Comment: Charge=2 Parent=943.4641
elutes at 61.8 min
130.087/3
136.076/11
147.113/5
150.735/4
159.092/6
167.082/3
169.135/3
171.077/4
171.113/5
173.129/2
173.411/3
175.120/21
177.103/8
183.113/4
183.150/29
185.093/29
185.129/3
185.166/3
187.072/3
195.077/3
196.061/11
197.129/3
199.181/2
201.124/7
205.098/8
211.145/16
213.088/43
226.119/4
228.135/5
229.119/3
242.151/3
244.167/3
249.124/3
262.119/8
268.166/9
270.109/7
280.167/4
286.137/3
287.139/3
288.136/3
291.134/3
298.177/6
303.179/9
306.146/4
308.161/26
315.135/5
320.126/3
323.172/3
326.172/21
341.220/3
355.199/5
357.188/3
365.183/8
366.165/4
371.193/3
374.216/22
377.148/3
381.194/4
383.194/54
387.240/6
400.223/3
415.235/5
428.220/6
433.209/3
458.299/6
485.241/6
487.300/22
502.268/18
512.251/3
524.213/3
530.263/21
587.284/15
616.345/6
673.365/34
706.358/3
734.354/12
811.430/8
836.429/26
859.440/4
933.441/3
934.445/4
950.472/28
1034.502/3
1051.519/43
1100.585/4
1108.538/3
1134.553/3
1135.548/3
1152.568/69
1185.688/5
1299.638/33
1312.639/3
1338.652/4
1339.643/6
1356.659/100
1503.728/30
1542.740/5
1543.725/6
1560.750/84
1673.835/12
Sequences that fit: {"DPIGFGFTTNYGEIAQR": "high, 99%"}
Calculated monoisotopic mass: 1884.9006 Da
Error: +6.9 ppm
Intensity explained: 84%
Bond coverage: 15 of 16
Neutral mass: 1884.914 Da
Fragment annotation: immonium Y at 136.076 | int IG at 171.113 | y1 at 175.120 | int GF-CO at 177.103 | int PI-CO at 183.150 | a2 at 185.093 | int IA at 185.129 | int GE at 187.072 | b2-H2O at 195.077 | int GF at 205.098 | int PI at 211.145 | b2 at 213.088 | int FT at 249.124 | int GFG at 262.119 | int PIG at 268.166 | int GFT-H2O at 288.136 | a3 at 298.177 | y2 at 303.179 | int GFT at 306.146 | b3-H2O at 308.161 | b3 at 326.172 | a4 at 355.199 | y3-NH3 at 357.188 | b4-H2O at 365.183 | int GEIA at 371.193 | y3 at 374.216 | b4 at 383.194 | int PIGF at 415.235 | y4 at 487.300 | a5 at 502.268 | b5-H2O at 512.251 | b5 at 530.263 | b6 at 587.284 | y5 at 616.345 | y6 at 673.365 | a7 at 706.358 | b7 at 734.354 | y7 at 836.429 | y8-NH3 at 933.441 | y8 at 950.472 | y9-NH3 at 1034.502 | y9 at 1051.519 | y10-H2O at 1134.553 | y10-NH3 at 1135.548 | y10 at 1152.568 | y11 at 1299.638 | y12-H2O at 1338.652 | y12-NH3 at 1339.643 | y12 at 1356.659 | y13 at 1503.728 | y14-H2O at 1542.740 | y14-NH3 at 1543.725 | y14 at 1560.750 | y15 at 1673.835

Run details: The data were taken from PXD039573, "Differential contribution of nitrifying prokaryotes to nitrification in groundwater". Proteolytic enzyme: trypsin. Spectra were acquired by HCD fragmentation; the instrument was Q Exactive HF.